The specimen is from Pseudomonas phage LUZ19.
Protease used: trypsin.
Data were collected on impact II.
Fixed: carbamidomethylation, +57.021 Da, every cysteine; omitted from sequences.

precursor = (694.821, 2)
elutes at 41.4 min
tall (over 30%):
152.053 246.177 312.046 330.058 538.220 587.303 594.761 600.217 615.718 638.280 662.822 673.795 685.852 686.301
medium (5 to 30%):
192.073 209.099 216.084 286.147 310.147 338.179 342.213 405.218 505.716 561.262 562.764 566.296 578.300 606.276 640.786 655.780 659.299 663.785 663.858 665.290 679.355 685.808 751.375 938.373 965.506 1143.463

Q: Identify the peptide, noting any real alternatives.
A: ISLHDM(+15.99)DEADVK
Posterior probability: 99%
Could also be: none

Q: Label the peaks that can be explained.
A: y2 +VK at 246.18 | y8 at 938.37 | y9++ +H at 538.22 | y10++ +L at 594.76 | y11++ +S at 638.28 | b5 at 566.30 | b10 at 1143.46 | y6-NH3 at 659.30 | y10-CH4SO++ at 562.76 | y11-CH4SO++ at 606.28 | b9-H2O++ at 505.72 | p-CH4SO++ at 662.82 | p-H2O++ at 685.81 | p-NH3++ at 686.30 | internal SLH at 338.18